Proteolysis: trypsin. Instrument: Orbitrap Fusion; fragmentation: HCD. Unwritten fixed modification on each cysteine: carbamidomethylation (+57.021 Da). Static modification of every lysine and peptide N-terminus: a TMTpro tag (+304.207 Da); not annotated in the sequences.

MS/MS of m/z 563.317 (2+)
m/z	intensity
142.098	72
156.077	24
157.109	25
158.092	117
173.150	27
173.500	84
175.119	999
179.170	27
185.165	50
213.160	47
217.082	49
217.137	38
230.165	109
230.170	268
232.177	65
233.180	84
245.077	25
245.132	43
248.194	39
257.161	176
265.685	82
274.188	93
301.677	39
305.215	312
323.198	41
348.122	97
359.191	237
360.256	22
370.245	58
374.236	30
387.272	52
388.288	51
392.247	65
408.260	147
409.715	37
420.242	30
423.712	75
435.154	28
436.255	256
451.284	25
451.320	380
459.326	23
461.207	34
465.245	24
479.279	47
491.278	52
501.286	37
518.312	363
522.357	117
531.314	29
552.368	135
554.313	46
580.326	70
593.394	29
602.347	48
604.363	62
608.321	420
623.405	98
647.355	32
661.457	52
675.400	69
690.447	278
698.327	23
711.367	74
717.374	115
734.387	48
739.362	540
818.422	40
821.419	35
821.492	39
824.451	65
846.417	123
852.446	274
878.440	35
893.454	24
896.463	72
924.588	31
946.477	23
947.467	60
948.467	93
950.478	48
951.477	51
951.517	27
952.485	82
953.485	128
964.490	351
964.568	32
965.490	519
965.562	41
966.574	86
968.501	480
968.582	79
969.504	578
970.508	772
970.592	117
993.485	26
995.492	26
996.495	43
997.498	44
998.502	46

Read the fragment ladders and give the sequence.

With m/z 563.317 and charge 2+, the precursor has a neutral mass of 1124.619 Da.

y ladder, read from the C-terminal end, beginning with water plus a proton (19.018):
y1 175.119: +156.101 = R
y2 274.188: +99.069 = V
y3 387.272: +113.084 = L/I
y4 518.312: +131.040 = M
y5 647.355: +129.043 = E
y6 734.387: +87.032 = S
From the last y ion to the intact peptide (MH+): 391.24 = S with the terminal +304.21

Take a proton (1.007) as the start and read the b series from the N-terminus:
b1 392.247: +391.240 = S with the terminal +304.21
b2 479.279: +87.032 = S
b3 608.321: +129.042 = E
b4 739.362: +131.041 = M
b5 852.446: +113.084 = L/I
b6 951.517: +99.071 = V
MH+ less water exceeds the last b ion by 156.10, corresponding to R

Assigned peptide SSEMLVR, theoretical mass 1124.618 Da. The mass differences alone cannot distinguish L from I.

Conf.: 0.99
Assigned peaks: 157.109 = y1-H2O; 158.092 = y1-NH3; 175.119 = y1; 257.161 = y2-NH3; 274.188 = y2; 305.215 = whole tag; 348.122 = int(SEM); 370.245 = y3-NH3; 387.272 = y3; 392.247 = b1; 451.284 = a2; 461.207 = int(SEML); 479.279 = b2; 501.286 = y4-NH3; 518.312 = y4; 554.313 = prec-H2O++; 580.326 = a3; 608.321 = b3; 647.355 = y5; 711.367 = a4; 734.387 = y6; 739.362 = b4; 824.451 = a5; 852.446 = b5; 951.517 = b6